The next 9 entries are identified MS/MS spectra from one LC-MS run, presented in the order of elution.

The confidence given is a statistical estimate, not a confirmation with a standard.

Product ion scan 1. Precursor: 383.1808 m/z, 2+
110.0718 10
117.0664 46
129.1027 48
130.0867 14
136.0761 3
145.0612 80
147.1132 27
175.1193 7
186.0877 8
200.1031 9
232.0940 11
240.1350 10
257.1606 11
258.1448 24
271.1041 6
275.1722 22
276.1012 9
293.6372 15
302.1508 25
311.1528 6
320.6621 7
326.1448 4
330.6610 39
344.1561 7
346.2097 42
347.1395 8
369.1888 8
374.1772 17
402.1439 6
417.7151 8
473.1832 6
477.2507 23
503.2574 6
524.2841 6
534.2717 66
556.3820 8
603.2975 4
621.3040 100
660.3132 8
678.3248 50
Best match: SGSGMAQK
Conf.: 0.99
Precursor mass error: -2.1 ppm
Fragment ions: a2 = 117.0664, y1-18 = 129.1027, y1-17 = 130.0867, b2 = 145.0612, y1 = 147.1132, internal AQ = 200.1031, b3 = 232.0940, y2-18 = 257.1606, y2-17 = 258.1448, b4-18 = 271.1041, y2 = 275.1722, internal SGM = 276.1012, y6-18^2 = 302.1508, y6^2 = 311.1528, y7-18^2 = 330.6610, y3 = 346.2097, internal SGMA = 347.1395, prec-18^2 = 374.1772, b5-18 = 402.1439, b6-18 = 473.1832, y4 = 477.2507, y5 = 534.2717, y6-18 = 603.2975, y6 = 621.3040, y7-18 = 660.3132, y7 = 678.3248

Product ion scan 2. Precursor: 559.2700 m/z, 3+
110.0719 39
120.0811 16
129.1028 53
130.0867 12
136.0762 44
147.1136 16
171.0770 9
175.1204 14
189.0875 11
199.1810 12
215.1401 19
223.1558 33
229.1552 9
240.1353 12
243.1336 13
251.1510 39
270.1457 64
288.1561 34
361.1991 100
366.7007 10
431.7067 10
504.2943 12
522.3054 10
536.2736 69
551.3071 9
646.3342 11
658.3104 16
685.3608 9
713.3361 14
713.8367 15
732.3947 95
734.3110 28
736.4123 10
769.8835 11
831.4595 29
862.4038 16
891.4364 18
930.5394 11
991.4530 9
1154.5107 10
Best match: HLASIYEKEEDWR
Conf.: 0.90
Precursor mass error: -7.2 ppm
Fragment ions: immonium H = 110.0719, immonium Y = 136.0762, y1 = 175.1204, a2 = 223.1558, b2 = 251.1510, y2 = 361.1991, y6^2 = 431.7067, b5-18 = 504.2943, b5 = 522.3054, b9^2 = 536.2736, b11^2 = 658.3104, b6 = 685.3608, y11^2 = 713.3361, y11^2 isotope = 713.8367, y5 = 734.3110, y12^2 = 769.8835, y6 = 862.4038, y7 = 991.4530, y8 = 1154.5107

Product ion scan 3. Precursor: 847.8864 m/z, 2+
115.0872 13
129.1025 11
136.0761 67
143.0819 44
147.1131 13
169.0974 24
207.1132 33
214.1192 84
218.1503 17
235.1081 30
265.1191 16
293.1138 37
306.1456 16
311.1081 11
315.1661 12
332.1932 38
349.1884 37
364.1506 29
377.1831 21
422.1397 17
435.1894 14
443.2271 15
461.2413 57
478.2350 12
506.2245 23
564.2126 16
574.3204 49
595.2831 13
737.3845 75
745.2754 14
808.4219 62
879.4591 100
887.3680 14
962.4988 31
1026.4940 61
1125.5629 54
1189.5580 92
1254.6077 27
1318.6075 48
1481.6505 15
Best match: AAAYEYM[Oxidation]AAYIENAK
Conf.: 0.99
Precursor mass error: -4.4 ppm
Fragment ions: a2 = 115.0872, y1-18 = 129.1025, immonium Y = 136.0761, b2 = 143.0819, y1 = 147.1131, internal AY-28 = 207.1132, b3 = 214.1192, y2 = 218.1503, internal AY = 235.1081, internal YE-28 = 265.1191, internal YE = 293.1138, internal AAY = 306.1456, internal YM[Oxidation] = 311.1081, y3-17 = 315.1661, y3 = 332.1932, a4 = 349.1884, internal AYE = 364.1506, b4 = 377.1831, internal AAYE = 435.1894, y4-18 = 443.2271, y4 = 461.2413, b5 = 506.2245, y5 = 574.3204, y10^2 = 595.2831, y6 = 737.3845, y7 = 808.4219, y8 = 879.4591, b8 = 887.3680, y9-64 = 962.4988, y9 = 1026.4940, y10-64 = 1125.5629, y10 = 1189.5580, y11-64 = 1254.6077, y11 = 1318.6075

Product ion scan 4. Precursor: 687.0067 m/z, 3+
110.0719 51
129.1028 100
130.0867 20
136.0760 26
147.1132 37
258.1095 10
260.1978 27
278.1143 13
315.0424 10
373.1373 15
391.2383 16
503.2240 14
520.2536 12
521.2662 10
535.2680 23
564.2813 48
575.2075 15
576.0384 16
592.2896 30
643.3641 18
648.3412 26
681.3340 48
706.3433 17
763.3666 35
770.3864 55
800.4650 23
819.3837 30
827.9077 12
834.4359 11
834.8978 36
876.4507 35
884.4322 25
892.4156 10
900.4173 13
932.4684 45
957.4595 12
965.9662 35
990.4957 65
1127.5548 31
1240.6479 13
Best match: KYNNPAMLHNIDQEMLK
Conf.: 0.99
Precursor mass error: -2.1 ppm
Fragment ions: immonium H = 110.0719, y1-18 = 129.1028, y1-17 = 130.0867, immonium Y = 136.0760, y1 = 147.1132, internal QE = 258.1095, y2 = 260.1978, internal YN = 278.1143, internal DQE = 373.1373, y3 = 391.2383, b4-17 = 503.2240, b4 = 520.2536, b9^2 = 535.2680, y9^2 = 564.2813, b10^2 = 592.2896, y5 = 648.3412, prec-17^3 = 681.3340, b12^2 = 706.3433, y6 = 763.3666, b7 = 819.3837, b14^2 = 834.8978, y7 = 876.4507, y15^2 = 884.4322, b15^2 = 900.4173, b8 = 932.4684, y16-17^2 = 957.4595, y16^2 = 965.9662, y8 = 990.4957, y9 = 1127.5548, y10 = 1240.6479

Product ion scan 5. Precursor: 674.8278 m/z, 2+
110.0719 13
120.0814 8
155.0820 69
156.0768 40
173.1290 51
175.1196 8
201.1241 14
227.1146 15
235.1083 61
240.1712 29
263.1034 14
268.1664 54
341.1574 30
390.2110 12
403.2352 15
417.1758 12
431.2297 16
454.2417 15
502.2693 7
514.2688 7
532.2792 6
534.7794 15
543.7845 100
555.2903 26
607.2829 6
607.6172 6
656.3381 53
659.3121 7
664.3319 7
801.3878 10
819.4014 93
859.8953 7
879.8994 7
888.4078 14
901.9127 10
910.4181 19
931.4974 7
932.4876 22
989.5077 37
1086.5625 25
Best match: DFPGIYTTINAH
Conf.: 0.99
Precursor mass error: -3.6 ppm
Fragment ions: immonium H = 110.0719, immonium F = 120.0814, internal PG = 155.0820, y1 = 156.0768, y2 = 227.1146, a2 = 235.1083, b2 = 263.1034, internal PGI = 268.1664, y3 = 341.1574, b4 = 417.1758, internal PGIY = 431.2297, y4 = 454.2417, internal PGIYT = 532.2792, y10-18^2 = 534.7794, y10^2 = 543.7845, y5 = 555.2903, y6 = 656.3381, y7-18 = 801.3878, y7 = 819.4014, y8 = 932.4876, y9 = 989.5077, y10 = 1086.5625

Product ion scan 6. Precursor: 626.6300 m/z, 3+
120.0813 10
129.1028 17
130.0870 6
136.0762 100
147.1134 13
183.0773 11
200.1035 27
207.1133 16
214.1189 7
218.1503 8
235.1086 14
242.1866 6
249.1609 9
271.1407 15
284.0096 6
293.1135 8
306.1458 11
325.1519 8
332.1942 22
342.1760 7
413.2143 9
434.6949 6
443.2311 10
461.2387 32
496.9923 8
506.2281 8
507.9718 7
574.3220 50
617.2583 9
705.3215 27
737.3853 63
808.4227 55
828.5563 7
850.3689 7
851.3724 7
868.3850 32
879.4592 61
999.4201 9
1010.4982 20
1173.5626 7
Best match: AQAAAYEYMAAYIENAK
Conf.: 0.99
Precursor mass error: +0.9 ppm
Fragment ions: y1-18 = 129.1028, y1-17 = 130.0870, immonium Y = 136.0762, y1 = 147.1134, b2-17 = 183.0773, b2 = 200.1035, internal AY-28 = 207.1133, internal AAA = 214.1189, y2 = 218.1503, internal AY = 235.1086, b3 = 271.1407, internal YE = 293.1135, internal AAY = 306.1458, b4-17 = 325.1519, y3 = 332.1942, b4 = 342.1760, b5 = 413.2143, y4 = 461.2387, y5 = 574.3220, b7 = 705.3215, y6 = 737.3853, y7 = 808.4227, b8-18 = 850.3689, b8 = 868.3850, y8 = 879.4592, b9 = 999.4201, y9 = 1010.4982, y10 = 1173.5626

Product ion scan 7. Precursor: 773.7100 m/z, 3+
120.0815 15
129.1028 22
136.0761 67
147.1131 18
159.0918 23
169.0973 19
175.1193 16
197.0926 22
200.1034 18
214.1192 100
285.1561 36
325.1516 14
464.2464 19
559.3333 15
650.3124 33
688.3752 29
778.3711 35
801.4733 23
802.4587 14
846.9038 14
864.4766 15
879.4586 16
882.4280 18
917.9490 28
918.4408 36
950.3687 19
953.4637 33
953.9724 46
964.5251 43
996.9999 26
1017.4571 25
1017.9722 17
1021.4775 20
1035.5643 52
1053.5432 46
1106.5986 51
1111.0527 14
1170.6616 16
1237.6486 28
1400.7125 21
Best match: VNAQAAAYEYMAAYIENAKQV via the M+1 peak
Conf.: 0.90
Fragment ions: immonium Y = 136.0761, b2-17 = 197.0926, internal AQ = 200.1034, b2 = 214.1192, b3 = 285.1561, y5 = 559.3333, y6 = 688.3752, y14^2 = 846.9038, y15^2 = 882.4280, y16^2 = 917.9490, b9 = 918.4408, y17^2 = 953.4637, y17^2 isotope = 953.9724, y8 = 964.5251, y9 = 1035.5643, y10 = 1106.5986, y11 = 1237.6486, y12 = 1400.7125

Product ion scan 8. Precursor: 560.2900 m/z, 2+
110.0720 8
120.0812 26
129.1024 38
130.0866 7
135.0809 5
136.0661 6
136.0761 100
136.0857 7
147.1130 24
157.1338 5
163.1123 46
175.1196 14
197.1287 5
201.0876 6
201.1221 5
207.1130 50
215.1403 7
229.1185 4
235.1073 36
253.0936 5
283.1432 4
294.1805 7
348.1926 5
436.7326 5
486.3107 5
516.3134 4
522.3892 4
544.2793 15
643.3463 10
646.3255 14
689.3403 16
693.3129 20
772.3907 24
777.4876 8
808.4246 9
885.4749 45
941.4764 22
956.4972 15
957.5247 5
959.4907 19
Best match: YALEVSYFK
Conf.: 0.99
Precursor mass error: +0.6 ppm
Fragment ions: immonium F = 120.0812, y1-18 = 129.1024, y1-17 = 130.0866, immonium Y = 136.0761, y1 = 147.1130, internal EV-28 = 201.1221, a2 = 207.1130, internal EV = 229.1185, b2 = 235.1073, y2 = 294.1805, b3 = 348.1926, y4 = 544.2793, y5 = 643.3463, y6 = 772.3907, y7 = 885.4749

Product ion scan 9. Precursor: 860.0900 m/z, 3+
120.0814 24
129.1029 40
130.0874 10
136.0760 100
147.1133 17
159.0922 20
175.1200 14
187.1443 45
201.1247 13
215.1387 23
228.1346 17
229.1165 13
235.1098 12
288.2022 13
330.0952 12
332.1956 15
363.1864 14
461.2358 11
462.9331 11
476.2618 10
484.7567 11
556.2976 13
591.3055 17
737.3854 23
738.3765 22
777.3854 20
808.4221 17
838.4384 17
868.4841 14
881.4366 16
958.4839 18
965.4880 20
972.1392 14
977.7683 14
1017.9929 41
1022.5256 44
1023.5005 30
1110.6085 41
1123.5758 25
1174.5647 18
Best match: TLSSSSLLTNADYTTGQVFDLSEK via the M+1 peak
Conf.: 0.90
Fragment ions: immonium F = 120.0814, y1-18 = 129.1029, y1-17 = 130.0874, immonium Y = 136.0760, y1 = 147.1133, a2 = 187.1443, internal LS = 201.1247, b2 = 215.1387, internal QV = 228.1346, y3 = 363.1864, y5 = 591.3055, y6 = 738.3765, y8 = 965.4880, y9 = 1022.5256, y10 = 1123.5758

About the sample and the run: The sample material stems from Homo sapiens. The technique used to fragment the peptides was HCD.